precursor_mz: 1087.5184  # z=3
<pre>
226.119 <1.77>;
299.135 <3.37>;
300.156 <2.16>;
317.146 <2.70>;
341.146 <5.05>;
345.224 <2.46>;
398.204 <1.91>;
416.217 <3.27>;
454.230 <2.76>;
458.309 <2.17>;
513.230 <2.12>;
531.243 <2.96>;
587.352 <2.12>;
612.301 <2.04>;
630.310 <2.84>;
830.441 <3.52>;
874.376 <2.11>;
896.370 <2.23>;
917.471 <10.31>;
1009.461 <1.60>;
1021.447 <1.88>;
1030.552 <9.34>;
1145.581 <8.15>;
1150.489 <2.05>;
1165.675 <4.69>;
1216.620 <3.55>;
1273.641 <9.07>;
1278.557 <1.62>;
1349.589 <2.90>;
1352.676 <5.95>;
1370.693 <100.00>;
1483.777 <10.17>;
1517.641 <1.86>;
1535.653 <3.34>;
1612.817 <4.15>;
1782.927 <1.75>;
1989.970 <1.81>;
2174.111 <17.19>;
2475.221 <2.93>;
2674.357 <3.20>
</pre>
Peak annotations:
1370.693: y13
917.471: y8
1483.777: y14
1030.552: y9
1273.641: y12
1145.581: y10
1352.676: y13-H2O
341.146: PGAD internal
1612.817: y15
1216.620: y11
830.441: y7
299.135: b4-H2O
1535.653: b15
416.217: b5
531.243: b6
1349.589: b13
630.310: b7
454.230: PGADL internal
317.146: b4
345.224: y3
458.309: y4
300.156: EGL internal
513.230: b6-H2O
587.352: y5
874.376: b9
1150.489: b11
612.301: b7-H2O
398.204: b5-H2O
1021.447: b10
1517.641: b15-H2O
226.119: PGA internal
1782.927: y17
1278.557: b12
Rank 1: SASAVDVDEFEQAEGLELPGADLSNEELAVR, probability 0.99
Chemical formula: C138H218N36O55; Calculated mass: 3259.5368 Da; Error: -1.1 ppm; Explained intensity: 87%; Bond coverage: 23 of 30; Source protein: dUTPase (SRIMR7_09910, A0ABY3YWW2); Species: Streptomyces rimosus; Observed mass: 3259.533 Da

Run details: Sample species: Streptomyces rimosus subsp. rimosus. The sample: material: cells. The proteins underwent trypsin digestion. MS used: Q Exactive HF. The peak lists were processed by MaxQuant, which moves fragments of known charge to their 1+ m/z.